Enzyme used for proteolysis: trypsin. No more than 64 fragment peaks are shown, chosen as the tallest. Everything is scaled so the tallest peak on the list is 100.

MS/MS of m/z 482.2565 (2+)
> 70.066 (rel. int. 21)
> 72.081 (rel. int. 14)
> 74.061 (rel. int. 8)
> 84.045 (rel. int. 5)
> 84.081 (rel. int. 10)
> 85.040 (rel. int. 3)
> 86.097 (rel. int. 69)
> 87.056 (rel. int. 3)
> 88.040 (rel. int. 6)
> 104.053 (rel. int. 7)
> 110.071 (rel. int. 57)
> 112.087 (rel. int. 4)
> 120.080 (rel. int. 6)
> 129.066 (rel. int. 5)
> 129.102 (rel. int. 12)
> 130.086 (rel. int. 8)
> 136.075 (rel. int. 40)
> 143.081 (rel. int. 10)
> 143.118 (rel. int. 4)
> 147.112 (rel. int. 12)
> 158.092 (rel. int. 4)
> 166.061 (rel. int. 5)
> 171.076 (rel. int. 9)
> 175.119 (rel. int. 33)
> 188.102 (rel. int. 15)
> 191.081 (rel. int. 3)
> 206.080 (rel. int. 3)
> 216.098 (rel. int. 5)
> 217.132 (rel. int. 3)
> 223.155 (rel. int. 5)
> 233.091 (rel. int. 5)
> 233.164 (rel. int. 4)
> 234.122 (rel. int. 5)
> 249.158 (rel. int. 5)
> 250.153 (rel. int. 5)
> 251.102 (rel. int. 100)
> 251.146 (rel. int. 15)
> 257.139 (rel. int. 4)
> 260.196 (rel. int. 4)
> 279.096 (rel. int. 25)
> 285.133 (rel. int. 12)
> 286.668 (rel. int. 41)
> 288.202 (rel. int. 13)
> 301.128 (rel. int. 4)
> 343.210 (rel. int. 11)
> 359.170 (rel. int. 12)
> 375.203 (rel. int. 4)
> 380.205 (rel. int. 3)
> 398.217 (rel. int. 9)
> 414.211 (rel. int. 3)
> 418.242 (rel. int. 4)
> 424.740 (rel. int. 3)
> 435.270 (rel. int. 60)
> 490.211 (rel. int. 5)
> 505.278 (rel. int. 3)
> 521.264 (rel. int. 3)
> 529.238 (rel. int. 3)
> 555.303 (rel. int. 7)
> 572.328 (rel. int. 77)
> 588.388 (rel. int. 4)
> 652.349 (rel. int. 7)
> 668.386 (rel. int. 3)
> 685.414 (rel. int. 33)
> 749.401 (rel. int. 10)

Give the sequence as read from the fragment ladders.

The precursor ion (m/z 482.2565, charge 2+) has a neutral mass of 962.498 Da.

Starting from water plus a proton (19.018), the y series reads from the C-terminus:
y1 175.119: +156.101 = R
y2 288.202: +113.083 = L/I
y3 435.270: +147.068 = F
y4 572.328: +137.058 = H
y5 685.414: +113.086 = L/I
The gap from the last y ion to the whole peptide (MH+) is 278.09, which corresponds to a gap (could be D + Y, or F + M, or M + M(+15.99), in either order)

b series from the N-terminal end, starting value H+ (1.007):
b2 279.096: +278.089 = a gap (could be D + Y, or M + M(+15.99), in either order)
b4 529.238: +250.142 = a gap (could be H + L/I, in either order)
Last b ion to MH+ minus water: 416.26 = a gap that this step does not resolve

Reading, N- to C-terminus: [gap 278.089]LHFLR (unresolved stretches are given as masses). L = Leu or Ile.

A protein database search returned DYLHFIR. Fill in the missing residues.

278.089 Da is DY, whose residues add up to 278.090.
Its calculated mass is 962.497 Da, and the precursor gives 962.498.

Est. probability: 99%
Fragment matches: 86.097 is imm. L/I | 88.040 is a1 | 110.071 is imm. H | 112.087 is imm. R-NH3 | 120.080 is imm. F | 136.075 is imm. Y | 158.092 is y1-NH3 | 175.119 is y1 | 251.102 is a2 | 257.139 is internal-HF-CO | 279.096 is b2 | 285.133 is internal-HF | 286.668 is y4++ | 288.202 is y2 | 343.210 is y5++ | 398.217 is internal-LHF | 414.211 is internal-YLH | 418.242 is y3-NH3 | 424.740 is y6++ | 435.270 is y3 | 529.238 is b4 | 555.303 is y4-NH3 | 572.328 is y4 | 668.386 is y5-NH3 | 685.414 is y5